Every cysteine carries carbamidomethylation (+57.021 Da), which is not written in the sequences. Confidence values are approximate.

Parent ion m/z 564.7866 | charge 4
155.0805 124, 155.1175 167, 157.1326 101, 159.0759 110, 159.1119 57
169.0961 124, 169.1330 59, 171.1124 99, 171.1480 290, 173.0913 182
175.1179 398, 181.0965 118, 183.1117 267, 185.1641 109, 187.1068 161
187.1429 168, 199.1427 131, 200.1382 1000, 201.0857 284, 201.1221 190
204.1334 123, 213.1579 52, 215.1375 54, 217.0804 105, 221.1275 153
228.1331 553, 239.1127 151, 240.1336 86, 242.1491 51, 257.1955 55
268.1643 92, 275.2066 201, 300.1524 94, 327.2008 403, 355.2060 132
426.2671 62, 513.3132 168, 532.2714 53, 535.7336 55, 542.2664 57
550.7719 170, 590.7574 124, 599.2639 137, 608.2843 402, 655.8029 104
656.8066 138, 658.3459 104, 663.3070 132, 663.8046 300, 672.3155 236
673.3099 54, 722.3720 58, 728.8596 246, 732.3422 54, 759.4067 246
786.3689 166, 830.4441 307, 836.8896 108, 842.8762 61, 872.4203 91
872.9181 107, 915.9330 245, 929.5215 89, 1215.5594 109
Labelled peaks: 155.0805 int. AT-H2O, 159.0759 int. SA, 159.1119 int. VS-CO, 169.0961 int. VS-H2O, 171.1480 int. VV-CO, 173.0913 int. AT, 185.1641 int. LV-CO, 187.1068 int. VS, 199.1427 int. VV, 200.1382 a2, 213.1579 int. LV, 217.0804 int. TD, 228.1331 b2, 239.1127 int. TH, 242.1491 int. LQ, 257.1955 y2-H2O, 275.2066 y2, 327.2008 b3, 426.2671 b4, 513.3132 y4, 542.2664 y9-NH3²⁺, 550.7719 y9²⁺, 608.2843 y10²⁺, 663.3070 y11-H2O²⁺, 663.8046 y11-NH3²⁺, 672.3155 y11²⁺, 728.8596 y12²⁺, 786.3689 y13²⁺, 836.8896 y14²⁺, 872.4203 b16²⁺, 872.9181 b16²⁺ isotope, 915.9330 y16²⁺, 1215.5594 y10
Plausible peptides:
- NLVVSATDLQDSNDRDTHKK [99%]
Bond coverage: 11 of 19; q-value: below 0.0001; Protein: Uncharacterized protein (PTTT1_LOCUS2005, A0A8J9S1M4); Protein's organism: Phaeodactylum tricornutum; Neutral mass: 2255.117 Da

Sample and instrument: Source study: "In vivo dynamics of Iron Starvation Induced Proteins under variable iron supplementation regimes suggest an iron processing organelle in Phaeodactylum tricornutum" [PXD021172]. Organism(s): Phaeodactylum tricornutum. Recorded for this sample: material: cells. For digestion, trypsin was used. Data acquired on Q Exactive Plus.